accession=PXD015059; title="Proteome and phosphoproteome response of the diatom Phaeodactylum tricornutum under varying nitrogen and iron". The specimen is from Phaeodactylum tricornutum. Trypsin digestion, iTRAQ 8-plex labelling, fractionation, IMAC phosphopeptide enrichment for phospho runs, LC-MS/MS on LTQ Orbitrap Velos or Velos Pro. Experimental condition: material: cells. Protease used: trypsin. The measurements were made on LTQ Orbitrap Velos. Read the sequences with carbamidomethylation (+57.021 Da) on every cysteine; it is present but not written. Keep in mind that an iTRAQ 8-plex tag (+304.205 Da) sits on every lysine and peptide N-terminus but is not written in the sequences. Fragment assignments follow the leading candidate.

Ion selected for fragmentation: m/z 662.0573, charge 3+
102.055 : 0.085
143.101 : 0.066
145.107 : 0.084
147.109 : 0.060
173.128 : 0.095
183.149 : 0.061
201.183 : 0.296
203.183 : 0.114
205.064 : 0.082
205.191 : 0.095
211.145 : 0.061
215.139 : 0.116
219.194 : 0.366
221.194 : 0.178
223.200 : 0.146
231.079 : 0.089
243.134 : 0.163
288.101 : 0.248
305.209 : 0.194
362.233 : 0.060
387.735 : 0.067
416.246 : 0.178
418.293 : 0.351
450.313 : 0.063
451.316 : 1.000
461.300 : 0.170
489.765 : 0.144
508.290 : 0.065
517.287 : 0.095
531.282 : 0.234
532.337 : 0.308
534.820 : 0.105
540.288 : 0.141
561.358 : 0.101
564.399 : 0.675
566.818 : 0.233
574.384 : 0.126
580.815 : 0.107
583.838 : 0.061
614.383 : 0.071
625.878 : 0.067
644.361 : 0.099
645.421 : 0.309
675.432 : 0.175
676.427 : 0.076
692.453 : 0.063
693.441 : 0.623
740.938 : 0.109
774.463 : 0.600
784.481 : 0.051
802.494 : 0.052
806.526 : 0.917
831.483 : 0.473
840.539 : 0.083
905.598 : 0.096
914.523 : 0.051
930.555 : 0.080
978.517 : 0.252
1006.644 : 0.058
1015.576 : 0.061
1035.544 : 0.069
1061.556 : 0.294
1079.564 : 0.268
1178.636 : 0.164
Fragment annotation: 451.316 [y1] | 806.526 [y4] | 564.399 [y2] | 693.441 [y3] | 774.463 [b4] | 831.483 [b5] | 418.293 [b1] | 645.421 [b3] | 532.337 [b2] | 1061.556 [b7-18] | 1079.564 [b7] | 978.517 [b6] | 305.209 [tag ion] | 675.432 [y3-18] | 1178.636 [b8] | 243.134 [internal LE] | 215.139 [internal LE-28] | 905.598 [y5] | 102.055 [imm E] | 205.064 [internal GM(+15.99)] | 1006.644 [y6] | 914.523 [b6-64]
Call: LNLEGM(+15.99)TVIELK
P(correct): 0.99
Modified residues: oxidation on M6; Calculated monoisotopic mass: 1983.1536 Da; Precursor error: -1.8 ppm; Explained intensity: 60%; Bonds covered: 11 of 11; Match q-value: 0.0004; Source protein: p-aminobenzoic acid synthase (PTTT1_LOCUS668, A0A8J9WYB4); Protein positions: 917-928; Measured neutral mass: 1983.150 Da